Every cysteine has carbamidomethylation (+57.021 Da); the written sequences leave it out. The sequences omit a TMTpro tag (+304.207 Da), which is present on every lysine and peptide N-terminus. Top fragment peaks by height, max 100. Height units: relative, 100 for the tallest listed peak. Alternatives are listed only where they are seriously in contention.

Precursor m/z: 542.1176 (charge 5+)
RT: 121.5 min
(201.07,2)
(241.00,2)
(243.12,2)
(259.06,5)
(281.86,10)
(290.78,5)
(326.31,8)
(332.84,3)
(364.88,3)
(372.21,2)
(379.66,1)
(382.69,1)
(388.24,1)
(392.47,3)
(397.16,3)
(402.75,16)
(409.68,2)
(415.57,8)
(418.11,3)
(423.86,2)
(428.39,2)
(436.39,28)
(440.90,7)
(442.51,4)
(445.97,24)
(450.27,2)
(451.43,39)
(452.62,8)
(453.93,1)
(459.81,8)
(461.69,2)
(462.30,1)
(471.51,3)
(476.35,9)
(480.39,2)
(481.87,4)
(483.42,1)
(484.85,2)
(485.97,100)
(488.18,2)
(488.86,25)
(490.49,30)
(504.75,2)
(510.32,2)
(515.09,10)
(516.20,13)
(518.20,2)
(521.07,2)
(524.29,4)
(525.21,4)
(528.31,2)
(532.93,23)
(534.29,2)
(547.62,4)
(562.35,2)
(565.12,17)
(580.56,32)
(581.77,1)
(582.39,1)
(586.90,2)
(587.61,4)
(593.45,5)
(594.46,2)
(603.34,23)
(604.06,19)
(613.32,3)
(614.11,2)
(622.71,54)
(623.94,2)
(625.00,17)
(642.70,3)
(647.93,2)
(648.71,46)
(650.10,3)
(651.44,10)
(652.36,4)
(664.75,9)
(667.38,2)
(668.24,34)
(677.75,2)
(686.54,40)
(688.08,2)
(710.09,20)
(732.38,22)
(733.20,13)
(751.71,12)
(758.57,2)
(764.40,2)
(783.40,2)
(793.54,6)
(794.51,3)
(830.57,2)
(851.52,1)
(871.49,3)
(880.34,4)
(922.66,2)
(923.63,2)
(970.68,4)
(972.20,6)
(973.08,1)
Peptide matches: {"HPDEPVLLEEPVVLALAEK": "99%"}
Modifications: only the fixed ones
Theoretical neutral mass: 2705.5501 Da
Bond coverage: 10 of 18
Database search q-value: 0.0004
Source protein: Aldo-keto reductase family 1 member A1 (Akr1a1, Q9JII6)
Observed mass: 2705.552 Da
Stretches of unproven order: P2-E4, P5-V6, P11-A15
Identified fragments: y3²⁺ = 326.31 | b1 = 442.51 | y1 = 451.43 | y1 13C = 452.62 | b6²⁺ = 490.49 | y2 = 580.56 | b8²⁺ = 603.34 | y9²⁺ = 622.71 | y3 = 651.44 | y3 13C = 652.36 | b9²⁺ = 668.24 | b10²⁺ = 732.38 | y11²⁺ = 751.71 | b4 = 783.40 | b15²⁺ = 972.20

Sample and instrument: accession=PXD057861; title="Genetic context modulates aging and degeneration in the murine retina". The specimen is from Mus musculus. Recorded for this sample: material: retina; mixed conditions: nine mouse strains at 4, 12 and 18 months, both sexes, plus pooled carrier channel. enzyme=trypsin. Instrument and fragmentation method: Orbitrap Eclipse, CID. The fragment scans are low resolution (about ±0.5 m/z).